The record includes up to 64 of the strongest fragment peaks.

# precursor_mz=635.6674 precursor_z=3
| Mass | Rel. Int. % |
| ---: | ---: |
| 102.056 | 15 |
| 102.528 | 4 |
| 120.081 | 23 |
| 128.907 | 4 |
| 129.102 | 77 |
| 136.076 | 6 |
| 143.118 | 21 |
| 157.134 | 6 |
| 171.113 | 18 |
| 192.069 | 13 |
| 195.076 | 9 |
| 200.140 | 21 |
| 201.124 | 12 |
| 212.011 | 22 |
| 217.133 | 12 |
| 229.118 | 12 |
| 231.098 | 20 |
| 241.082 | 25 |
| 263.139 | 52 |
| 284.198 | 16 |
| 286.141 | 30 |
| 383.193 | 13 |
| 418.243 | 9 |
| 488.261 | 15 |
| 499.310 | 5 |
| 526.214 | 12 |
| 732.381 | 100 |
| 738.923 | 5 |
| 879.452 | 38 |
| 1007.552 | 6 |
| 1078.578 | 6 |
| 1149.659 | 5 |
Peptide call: EEGLDIVAAKFPFAANGR
Certainty: good, 90%
Mods: none
Calculated monoisotopic mass: 1903.9792 Da
Share of listed intensity explained: 62%
Backbone bonds with an ion: 5 of 17
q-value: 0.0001
Protein match: Dihydrolipoyl dehydrogenase (pdhD, P21880)
Residues whose order the peaks leave open: E1-A8, P12-F13, A14-R18
Peaks accounted for: a1 (102.056) | imm. F (120.081) | internal-GL-CO (143.118) | internal-GL (171.113) | internal-AK (200.140) | internal-LD-CO (201.124) | internal-LD (229.118) | a2 (231.098) | b2-H2O (241.082) | internal-IVA (284.198) | internal-GLD (286.141) | y5 (488.261) | b5-H2O (526.214) | y7 (732.381) | y8 (879.452) | y9 (1007.552) | y10 (1078.578)

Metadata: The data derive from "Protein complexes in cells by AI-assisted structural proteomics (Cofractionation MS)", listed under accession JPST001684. Source organism: Bacillus subtilis subsp. subtilis str. 168. Experimental condition: strain: 168. Protein cleavage by trypsin. The peptides were measured on Q Exactive.